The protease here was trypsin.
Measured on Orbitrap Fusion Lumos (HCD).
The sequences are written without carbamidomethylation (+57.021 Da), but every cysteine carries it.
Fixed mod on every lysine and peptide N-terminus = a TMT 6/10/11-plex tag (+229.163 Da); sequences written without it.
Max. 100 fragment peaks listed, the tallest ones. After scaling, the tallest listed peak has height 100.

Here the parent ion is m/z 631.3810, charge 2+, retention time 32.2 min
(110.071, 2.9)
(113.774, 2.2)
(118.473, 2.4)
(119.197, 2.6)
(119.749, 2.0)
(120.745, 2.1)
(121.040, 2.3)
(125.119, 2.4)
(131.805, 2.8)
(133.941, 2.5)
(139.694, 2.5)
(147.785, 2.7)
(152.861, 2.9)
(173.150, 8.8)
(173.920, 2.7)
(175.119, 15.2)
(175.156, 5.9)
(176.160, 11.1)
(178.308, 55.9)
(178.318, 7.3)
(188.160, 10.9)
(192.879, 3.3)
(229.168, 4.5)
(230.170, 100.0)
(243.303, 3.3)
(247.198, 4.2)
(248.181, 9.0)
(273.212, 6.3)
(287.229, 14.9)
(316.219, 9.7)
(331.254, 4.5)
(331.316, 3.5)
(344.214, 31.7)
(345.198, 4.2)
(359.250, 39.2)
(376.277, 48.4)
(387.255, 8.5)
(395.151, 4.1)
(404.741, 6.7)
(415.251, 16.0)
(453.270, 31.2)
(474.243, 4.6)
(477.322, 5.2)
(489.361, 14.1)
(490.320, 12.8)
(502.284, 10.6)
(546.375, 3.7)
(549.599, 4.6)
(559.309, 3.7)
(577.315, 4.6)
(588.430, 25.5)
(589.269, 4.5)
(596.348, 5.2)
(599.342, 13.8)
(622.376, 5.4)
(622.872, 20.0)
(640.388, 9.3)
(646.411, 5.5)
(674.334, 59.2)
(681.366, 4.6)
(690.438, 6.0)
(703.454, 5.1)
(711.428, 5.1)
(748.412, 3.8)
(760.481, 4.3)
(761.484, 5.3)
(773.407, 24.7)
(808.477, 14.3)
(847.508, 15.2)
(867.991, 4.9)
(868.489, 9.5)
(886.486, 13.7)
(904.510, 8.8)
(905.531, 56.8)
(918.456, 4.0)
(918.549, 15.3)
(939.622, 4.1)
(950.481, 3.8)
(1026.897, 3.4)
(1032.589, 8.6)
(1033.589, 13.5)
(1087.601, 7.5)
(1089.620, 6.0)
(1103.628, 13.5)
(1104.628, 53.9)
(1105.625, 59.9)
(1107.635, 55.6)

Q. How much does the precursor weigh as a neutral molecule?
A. 1260.747 Da; that is (m/z − 1.00728) times 2.

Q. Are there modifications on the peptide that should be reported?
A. Modifications to report: none.

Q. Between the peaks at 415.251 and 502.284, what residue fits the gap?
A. The peaks are 87.033 apart, matching serine (S) with residue mass 87.032.

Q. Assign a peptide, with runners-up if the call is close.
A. NASGDVLK
Assignment confidence: 99%
Lower-ranked matches: none in contention

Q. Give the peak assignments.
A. 376.28 -> y1, 489.36 -> y2, 588.43 -> y3, 703.45 -> y4, 760.48 -> y5, 847.51 -> y6, 918.55 -> y7, 344.21 -> b1, 415.25 -> b2, 502.28 -> b3, 559.31 -> b4, 674.33 -> b5, 773.41 -> b6, 886.49 -> b7, 359.25 -> y1-NH3, 316.22 -> a1, 387.26 -> a2, 622.38 -> parent-H2O^2, 622.87 -> parent-NH3^2, 230.17 -> intact tag

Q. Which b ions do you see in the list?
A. b1, b2, b3, b4, b5, b6 and b7.